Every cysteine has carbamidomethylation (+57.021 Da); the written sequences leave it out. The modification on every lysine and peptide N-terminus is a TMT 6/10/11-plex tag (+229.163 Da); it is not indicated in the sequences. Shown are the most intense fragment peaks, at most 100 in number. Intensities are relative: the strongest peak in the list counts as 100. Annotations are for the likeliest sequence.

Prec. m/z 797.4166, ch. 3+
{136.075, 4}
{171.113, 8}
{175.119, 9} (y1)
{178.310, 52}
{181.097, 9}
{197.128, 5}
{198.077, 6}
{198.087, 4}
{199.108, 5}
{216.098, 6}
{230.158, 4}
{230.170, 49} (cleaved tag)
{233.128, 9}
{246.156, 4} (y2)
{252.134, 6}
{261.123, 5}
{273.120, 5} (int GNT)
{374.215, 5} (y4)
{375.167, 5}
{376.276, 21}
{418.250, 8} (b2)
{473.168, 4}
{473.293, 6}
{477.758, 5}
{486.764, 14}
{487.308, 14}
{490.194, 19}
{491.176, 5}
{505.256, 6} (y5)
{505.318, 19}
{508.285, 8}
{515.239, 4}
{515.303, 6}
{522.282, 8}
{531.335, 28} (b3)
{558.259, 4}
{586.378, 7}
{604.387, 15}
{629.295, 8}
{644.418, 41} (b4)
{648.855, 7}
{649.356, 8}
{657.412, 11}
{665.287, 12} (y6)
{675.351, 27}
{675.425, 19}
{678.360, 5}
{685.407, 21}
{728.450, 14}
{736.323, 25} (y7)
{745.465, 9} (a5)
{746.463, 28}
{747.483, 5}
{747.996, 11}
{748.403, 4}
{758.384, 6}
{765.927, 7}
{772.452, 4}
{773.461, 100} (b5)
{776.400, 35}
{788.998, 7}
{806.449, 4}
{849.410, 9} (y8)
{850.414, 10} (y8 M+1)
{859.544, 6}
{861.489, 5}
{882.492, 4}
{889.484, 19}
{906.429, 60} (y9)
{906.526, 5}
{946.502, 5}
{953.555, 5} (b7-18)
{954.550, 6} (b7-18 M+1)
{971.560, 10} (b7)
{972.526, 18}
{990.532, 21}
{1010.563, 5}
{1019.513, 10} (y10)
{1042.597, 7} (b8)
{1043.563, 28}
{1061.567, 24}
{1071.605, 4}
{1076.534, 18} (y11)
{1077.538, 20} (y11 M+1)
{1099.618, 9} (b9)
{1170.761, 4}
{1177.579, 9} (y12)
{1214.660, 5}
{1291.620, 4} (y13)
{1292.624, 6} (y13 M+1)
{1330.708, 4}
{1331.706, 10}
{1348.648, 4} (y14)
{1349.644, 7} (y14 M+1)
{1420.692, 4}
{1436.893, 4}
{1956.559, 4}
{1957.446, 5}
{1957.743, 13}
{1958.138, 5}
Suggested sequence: STLIEPTAGNTGIGLACMGAAR - confident, 99%
Formula: C97[13C]4H173N28[15N]O33S2
Calculated mass: 2389.2297 Da
Bond coverage: 18 of 21
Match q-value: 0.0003

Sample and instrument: The sample analysed here came from Arabidopsis thaliana. Experimental condition: strain: Col-4; material: seedlings; genotype: wild type; medium: half-strength Murashige and Skoog, 1% sucrose, agar; fraction: 5. Proteolysis: trypsin. The fragmentation method was HCD, and the measurements were made on Orbitrap Fusion Lumos.